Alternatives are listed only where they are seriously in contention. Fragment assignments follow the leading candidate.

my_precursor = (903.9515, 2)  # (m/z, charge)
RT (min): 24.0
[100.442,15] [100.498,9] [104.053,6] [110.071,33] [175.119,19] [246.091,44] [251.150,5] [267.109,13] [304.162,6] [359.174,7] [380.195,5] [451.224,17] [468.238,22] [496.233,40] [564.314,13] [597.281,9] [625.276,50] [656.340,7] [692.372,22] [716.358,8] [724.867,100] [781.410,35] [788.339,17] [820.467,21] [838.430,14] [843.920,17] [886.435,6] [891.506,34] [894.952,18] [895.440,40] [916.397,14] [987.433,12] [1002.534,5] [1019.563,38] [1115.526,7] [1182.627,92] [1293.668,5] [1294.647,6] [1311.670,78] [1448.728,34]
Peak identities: 175.12 y1, 304.16 y2, 564.31 y4, 692.37 y5, 820.47 y6, 891.51 y7, 1019.56 y8, 1182.63 y9, 1311.67 y10, 656.34 y10 2+, 1448.73 y11, 724.87 y11 2+, 781.41 y12 2+, 838.43 y13 2+, 246.09 b2, 359.17 b3, 496.23 b4, 625.28 b5, 788.34 b6, 916.40 b7, 987.43 b8, 1115.53 b9, 1002.53 y8-NH3, 1293.67 y10-H2O, 1294.65 y10-NH3, 716.36 y11-NH3 2+, 468.24 a4, 597.28 a5, 894.95 prec-H2O 2+, 895.44 prec-NH3 2+, 251.15 internal IH, 267.11 internal HE, 380.20 internal IHE, 104.05 immonium M, 110.07 immonium H
Best match: MNIHEYQAKQLFER (99%)
Modified residues: none
Elemental formula: C80H123N23O23S
Calculated monoisotopic mass: 1805.8883 Da
Precursor error: +0.1 ppm
Bond coverage: 12 of 13
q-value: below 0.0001
Protein's organism: Akkermansia muciniphila
Order not shown by the fragments: L11-F12

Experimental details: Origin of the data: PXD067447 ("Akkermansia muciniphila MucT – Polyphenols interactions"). Taxonomy: Akkermansia muciniphila ATCC BAA-835. Sample conditions: strain: MucT (ATCC BAA-835); material: cells; medium: basal medium; treatment: vehicle control; time: 12 h. The protease used was trypsin. Fragment spectra were generated by HCD and measured on Orbitrap Exploris 480.